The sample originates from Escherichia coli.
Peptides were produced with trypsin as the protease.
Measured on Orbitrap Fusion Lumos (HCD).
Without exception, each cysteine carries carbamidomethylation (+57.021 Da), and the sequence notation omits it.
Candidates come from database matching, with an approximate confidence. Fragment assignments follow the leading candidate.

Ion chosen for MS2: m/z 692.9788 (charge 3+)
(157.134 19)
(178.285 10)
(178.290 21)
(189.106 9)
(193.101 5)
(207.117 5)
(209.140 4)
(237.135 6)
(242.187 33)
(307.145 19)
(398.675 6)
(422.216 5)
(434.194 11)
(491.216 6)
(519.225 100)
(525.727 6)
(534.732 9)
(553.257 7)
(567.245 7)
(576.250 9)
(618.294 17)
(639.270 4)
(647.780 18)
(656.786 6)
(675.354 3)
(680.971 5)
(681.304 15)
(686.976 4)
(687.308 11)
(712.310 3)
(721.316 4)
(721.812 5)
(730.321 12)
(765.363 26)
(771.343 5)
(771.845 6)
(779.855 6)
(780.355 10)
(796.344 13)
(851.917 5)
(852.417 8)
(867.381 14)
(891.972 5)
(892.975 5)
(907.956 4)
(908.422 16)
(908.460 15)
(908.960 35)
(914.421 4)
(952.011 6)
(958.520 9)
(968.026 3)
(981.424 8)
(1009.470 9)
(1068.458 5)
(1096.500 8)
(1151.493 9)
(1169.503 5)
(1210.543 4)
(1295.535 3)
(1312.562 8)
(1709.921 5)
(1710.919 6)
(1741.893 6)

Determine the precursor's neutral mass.
2075.915 Da, from (m/z − 1.00728) × 3.

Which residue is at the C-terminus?
Lysine (K).

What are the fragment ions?
ion	m/z
a2	209.140
b2	237.135
y2	307.145
b7^2	398.675
b4	422.216
b8^2	434.194
b9^2	491.216
y4	519.225
b10-18^2	525.727
b10^2	534.732
b5	553.257
b11-18^2	576.250
y5	618.294
b12-18^2	647.780
b12^2	656.786
parent-18^3	686.976
parent-17^3	687.308
b13-18^2	721.316
b13-17^2	721.812
b13^2	730.321
y6	765.363
b14-17^2	771.343
b14-17^2 iso1	771.845
b14^2	779.855
b14^2 iso1	780.355
b7	796.344
b8	867.381
y7	908.422
b9	981.424
y8	1009.470
b10	1068.458
y9	1096.500
b11-18	1151.493
b11	1169.503
y10	1210.543
b12-17	1295.535
b12	1312.562

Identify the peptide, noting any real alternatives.
HVANMENANSTE(+14.02)FVPDCK (90%)

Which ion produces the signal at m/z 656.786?
The ion b12^2 gives the peak at m/z 656.786; it corresponds to the first 12 residues (HVANMENANSTE), charge 2+.

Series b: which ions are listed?
b2, b4, b5, b7, b8, b9, b10, b11, b12, b13 and b14.

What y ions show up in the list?
y2, y4, y5, y6, y7, y8, y9 and y10.

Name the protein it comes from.
CTP synthase (pyrG, P0A7E7), residues 392 to 409.